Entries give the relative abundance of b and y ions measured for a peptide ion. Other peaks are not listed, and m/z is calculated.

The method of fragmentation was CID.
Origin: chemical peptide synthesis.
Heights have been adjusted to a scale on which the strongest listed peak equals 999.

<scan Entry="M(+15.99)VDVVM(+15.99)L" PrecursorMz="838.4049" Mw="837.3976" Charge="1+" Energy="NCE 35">
<Mz>560.275 461.206 707.310 378.206 362.138 592.301 279.137 247.111 477.274 691.370</Mz>
<height>999 699 699 250 210 150 70 50 40 10</height>
<assignment>"b5" "b4" "b6" "y3" "b3" "y5" "y2" "b2" "y4" "y6"</assignment>
</scan>

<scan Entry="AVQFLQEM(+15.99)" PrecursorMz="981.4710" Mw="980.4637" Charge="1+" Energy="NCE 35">
<Mz>816.425 559.324 687.382 811.365 683.307 536.238 423.154 446.240 299.171</Mz>
<height>999 589 440 360 310 150 140 120 30</height>
<assignment>"b7" "b5" "b6" "y6" "y5" "y4" "y3" "b4" "b3"</assignment>
</scan>

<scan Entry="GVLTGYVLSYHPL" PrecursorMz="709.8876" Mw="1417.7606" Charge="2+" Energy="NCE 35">
<Mz>616.309 803.466 575.301 1190.620 690.382 729.393 529.277 890.498 828.461 1048.546 591.314 991.525 595.814 631.843 366.214 229.155 644.340 1053.562 1149.594 371.229 270.181 524.777 365.200 428.250 496.266</Mz>
<height>999 549 350 270 240 210 150 150 140 140 130 130 110 110 100 80 80 80 80 60 30 30 20 20 20</height>
<assignment>"y5" "b8" "y10^2" "b11" "b7" "y6" "y4" "b9" "y7" "y9" "b6" "y8" "b11^2" "y11^2" "y3" "y2" "b12^2" "b10" "y10" "b4" "b3" "y9^2" "y6^2" "b5" "y8^2"</assignment>
</scan>

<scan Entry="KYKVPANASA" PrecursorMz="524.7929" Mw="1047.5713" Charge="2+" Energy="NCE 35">
<Mz>480.269 436.753 920.484 519.329 872.499 757.420 629.325 420.261 292.166 801.462 530.257 687.419 344.213 177.087 248.124 308.694 401.235 379.214 616.382</Mz>
<height>999 679 599 220 140 130 120 110 100 90 80 60 50 30 30 30 30 20 20</height>
<assignment>"b9^2" "b8^2" "y9" "b4" "b8" "y8" "y7" "b3" "b2" "b7" "y6" "b6" "b6^2" "y2" "y3" "b5^2" "b7^2" "y8^2" "b5"</assignment>
</scan>

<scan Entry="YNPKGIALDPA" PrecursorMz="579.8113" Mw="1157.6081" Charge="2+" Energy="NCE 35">
<Mz>972.515 881.509 857.488 187.108 278.114 302.135 673.367 486.256 535.287 441.258 744.404 415.219 498.280 656.361 503.261 392.732 784.456 560.283</Mz>
<height>999 819 410 310 280 240 170 160 140 130 80 40 40 40 30 20 20 10</height>
<assignment>"b9" "y9" "b8" "y2" "b2" "y3" "b6" "y5" "b10^2" "y9^2" "b7" "y4" "y10^2" "y7" "b4" "y8^2" "y8" "b5"</assignment>
</scan>